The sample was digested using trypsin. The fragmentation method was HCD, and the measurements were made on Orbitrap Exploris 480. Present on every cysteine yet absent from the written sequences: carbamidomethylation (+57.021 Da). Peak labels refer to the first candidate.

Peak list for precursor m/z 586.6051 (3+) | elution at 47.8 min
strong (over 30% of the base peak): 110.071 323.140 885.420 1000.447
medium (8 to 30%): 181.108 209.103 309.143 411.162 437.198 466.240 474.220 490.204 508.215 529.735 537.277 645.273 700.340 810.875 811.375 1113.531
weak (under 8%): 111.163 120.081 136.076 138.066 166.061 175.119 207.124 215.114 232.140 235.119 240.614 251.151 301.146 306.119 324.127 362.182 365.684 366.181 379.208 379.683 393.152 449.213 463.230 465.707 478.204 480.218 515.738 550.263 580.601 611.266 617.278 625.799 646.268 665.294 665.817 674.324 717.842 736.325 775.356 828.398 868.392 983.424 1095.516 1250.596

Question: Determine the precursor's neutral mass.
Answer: From (m/z − 1.00728) × 3 we get 1756.793 Da.

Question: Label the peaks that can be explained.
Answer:
* 110.071 = imm H
* 120.081 = imm F
* 136.076 = imm Y
* 175.119 = y1
* 181.108 = a2
* 207.124 = internal PH-CO
* 209.103 = b2
* 215.114 = y2-NH3
* 232.140 = y2
* 235.119 = internal PH
* 251.151 = internal HL
* 306.119 = b3-H2O
* 323.140 = b6++
* 324.127 = b3
* 362.182 = y3-NH3
* 379.208 = y3
* 379.683 = b7++
* 393.152 = b4-H2O
* 411.162 = b4
* 437.198 = b8++
* 449.213 = y4-NH3
* 463.230 = internal PHLD
* 465.707 = b9++
* 466.240 = y4
* 480.218 = a5
* 490.204 = b5-H2O
* 508.215 = b5
* 529.735 = b10++
* 537.277 = y5
* 580.601 = precursor-H2O+++
* 611.266 = b11++
* 617.278 = a6
* 625.799 = y11++
* 645.273 = b6
* 665.817 = y12-NH3++
* 674.324 = y12++
* 700.340 = y6
* 717.842 = y13++
* 775.356 = y14++
* 810.875 = y15++
* 811.375 = y7-NH3
* 828.398 = y7
* 868.392 = y8-NH3
* 885.420 = y8
* 983.424 = y9-NH3
* 1000.447 = y9
* 1095.516 = y10-H2O
* 1113.531 = y10
* 1250.596 = y11

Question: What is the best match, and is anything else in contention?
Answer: HADSPHLDGQYASFGR [near certain, 99%]

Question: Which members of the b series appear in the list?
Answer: b2, b3, b4, b5, b6, b7, b8, b9, b10 and b11.

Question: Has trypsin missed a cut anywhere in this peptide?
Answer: Zero.

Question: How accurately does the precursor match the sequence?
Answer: Calc. m/z 586.6045, error +1.0 ppm.

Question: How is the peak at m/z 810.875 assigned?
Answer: What appears at m/z 810.875 is y15++, namely the last 15 residues (ADSPHLDGQYASFGR), charge 2+.